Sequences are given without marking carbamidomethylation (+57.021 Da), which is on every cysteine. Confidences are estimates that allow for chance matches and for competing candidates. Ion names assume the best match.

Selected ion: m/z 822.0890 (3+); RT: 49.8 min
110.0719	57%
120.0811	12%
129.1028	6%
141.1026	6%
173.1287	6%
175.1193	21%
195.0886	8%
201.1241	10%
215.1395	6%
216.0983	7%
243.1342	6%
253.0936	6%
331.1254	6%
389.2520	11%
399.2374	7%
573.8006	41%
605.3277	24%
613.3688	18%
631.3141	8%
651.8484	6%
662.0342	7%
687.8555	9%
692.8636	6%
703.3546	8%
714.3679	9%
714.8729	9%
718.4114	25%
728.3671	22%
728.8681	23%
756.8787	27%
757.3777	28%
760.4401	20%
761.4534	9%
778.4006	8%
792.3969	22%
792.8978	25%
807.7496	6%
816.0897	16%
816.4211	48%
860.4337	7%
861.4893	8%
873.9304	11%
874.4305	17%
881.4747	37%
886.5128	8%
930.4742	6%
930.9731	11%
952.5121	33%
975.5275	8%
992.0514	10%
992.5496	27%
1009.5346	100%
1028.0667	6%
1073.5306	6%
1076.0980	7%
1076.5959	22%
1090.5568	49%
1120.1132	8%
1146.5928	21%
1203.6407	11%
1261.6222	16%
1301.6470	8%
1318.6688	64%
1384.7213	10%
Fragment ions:
m/z 110.07: immonium H
m/z 120.08: immonium F
m/z 173.13: internal IS-CO
m/z 175.12: y(1)
m/z 195.09: internal HG
m/z 201.12: internal IS
m/z 215.14: internal TL
m/z 216.10: internal TN
m/z 243.13: internal IE
m/z 253.09: internal DH
m/z 331.13: internal TND
m/z 399.24: b(3)
m/z 573.80: y(10)++
m/z 605.33: y(5)
m/z 613.37: b(5)
m/z 631.31: y(11)++
m/z 687.86: y(12)++
m/z 718.41: y(6)
m/z 728.37: b(12)++
m/z 728.87: b(12)++ M+1
m/z 756.88: b(13)++
m/z 757.38: b(13)++ M+1
m/z 760.44: b(6)
m/z 792.40: b(14)++
m/z 792.90: b(14)++ M+1
m/z 816.09: precursor-H2O+++
m/z 816.42: precursor-NH3+++
m/z 861.49: b(7)
m/z 873.93: b(15)++
m/z 874.43: b(15)++ M+1
m/z 881.47: y(7)
m/z 930.47: b(16)++
m/z 930.97: b(16)++ M+1
m/z 952.51: y(8)
m/z 975.53: b(8)
m/z 1009.53: y(9)
m/z 1073.53: b(9)-NH3
m/z 1090.56: b(9)
m/z 1146.59: y(10)
m/z 1203.64: b(10)
m/z 1261.62: y(11)
m/z 1301.65: b(11)-NH3
m/z 1318.67: b(11)
Suggested sequence: RIETLFTNDLDHGAYISE[+14.0157]TVR
How sure: 80%
Alternatives: something unlisted (prob. 20%)

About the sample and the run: Digestion enzyme: trypsin. Acquisition details: instrument Orbitrap Fusion Lumos, fragmentation HCD.